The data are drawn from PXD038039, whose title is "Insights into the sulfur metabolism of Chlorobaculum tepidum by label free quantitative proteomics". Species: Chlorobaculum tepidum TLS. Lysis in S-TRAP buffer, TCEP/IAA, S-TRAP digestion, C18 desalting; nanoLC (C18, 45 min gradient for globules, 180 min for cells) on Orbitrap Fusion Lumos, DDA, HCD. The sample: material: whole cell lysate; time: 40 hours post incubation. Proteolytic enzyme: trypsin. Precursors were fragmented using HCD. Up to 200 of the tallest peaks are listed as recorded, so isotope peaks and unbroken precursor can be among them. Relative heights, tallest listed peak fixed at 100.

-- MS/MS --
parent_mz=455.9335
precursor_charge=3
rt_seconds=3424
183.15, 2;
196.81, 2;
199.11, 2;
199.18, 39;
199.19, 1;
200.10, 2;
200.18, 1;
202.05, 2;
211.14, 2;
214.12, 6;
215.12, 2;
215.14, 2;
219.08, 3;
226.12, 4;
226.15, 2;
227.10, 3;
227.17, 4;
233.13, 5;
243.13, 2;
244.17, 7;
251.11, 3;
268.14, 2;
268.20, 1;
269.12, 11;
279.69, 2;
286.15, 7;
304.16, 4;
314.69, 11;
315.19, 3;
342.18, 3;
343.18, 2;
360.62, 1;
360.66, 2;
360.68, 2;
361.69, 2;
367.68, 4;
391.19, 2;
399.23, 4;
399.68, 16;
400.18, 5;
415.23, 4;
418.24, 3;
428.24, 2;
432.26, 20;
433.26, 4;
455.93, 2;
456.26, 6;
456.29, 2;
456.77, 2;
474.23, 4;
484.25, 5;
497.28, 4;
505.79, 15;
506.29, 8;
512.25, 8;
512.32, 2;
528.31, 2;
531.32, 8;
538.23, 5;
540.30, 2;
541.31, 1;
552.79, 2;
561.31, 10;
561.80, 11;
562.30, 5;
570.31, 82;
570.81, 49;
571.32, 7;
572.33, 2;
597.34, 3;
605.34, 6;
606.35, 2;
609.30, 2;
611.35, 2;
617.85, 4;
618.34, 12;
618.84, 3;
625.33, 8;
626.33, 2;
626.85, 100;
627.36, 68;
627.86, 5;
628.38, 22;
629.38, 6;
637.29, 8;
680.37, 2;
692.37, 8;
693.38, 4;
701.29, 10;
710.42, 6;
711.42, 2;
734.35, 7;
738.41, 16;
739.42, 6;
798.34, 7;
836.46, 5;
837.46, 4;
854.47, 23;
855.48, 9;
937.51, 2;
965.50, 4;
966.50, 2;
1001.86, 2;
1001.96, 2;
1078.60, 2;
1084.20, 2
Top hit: LIERPEPVKER - very strong
Formula: C60H104N18O18
Monoisotopic mass: 1364.7776 Da
Error: +0.8 ppm
Backbone bonds with an ion: 8 of 10
Protein's organism: Chlorobaculum tepidum
Observed mass: 1364.779 Da
Residues the ladder does not order: P5-E6, E10-R11
Identified fragments: [(199.11, "int. PE-CO"), (199.18, "a2"), (200.18, "a2 13C"), (215.14, "int. IE-CO"), (227.10, "int. PE"), (227.17, "b2"), (243.13, "int. IE"), (286.15, "y2-H2O"), (304.16, "y2"), (314.69, "y5^2+"), (315.19, "y5^2+ 13C"), (399.23, "int. IER"), (415.23, "y3-NH3"), (418.24, "b7^2+"), (432.26, "y3"), (433.26, "y3 13C"), (455.93, "parent^3+"), (497.28, "y8-NH3^2+"), (505.79, "y8^2+"), (506.29, "y8^2+ 13C"), (512.25, "int. ERPE"), (512.32, "b4"), (531.32, "y4"), (561.31, "y9-H2O^2+"), (561.80, "y9-NH3^2+"), (562.30, "y9-NH3^2+ 13C"), (570.31, "y9^2+"), (570.81, "y9^2+ 13C"), (571.32, "y9^2+ 13C2"), (611.35, "y5-NH3"), (617.85, "y10-H2O^2+"), (618.34, "y10-NH3^2+"), (618.84, "y10-NH3^2+ 13C"), (626.85, "y10^2+"), (627.36, "y10^2+ 13C"), (627.86, "y10^2+ 13C2"), (628.38, "y5"), (629.38, "y5 13C"), (710.42, "a6"), (711.42, "a6 13C"), (738.41, "b6"), (739.42, "b6 13C"), (836.46, "y7-H2O"), (854.47, "y7"), (855.48, "y7 13C")]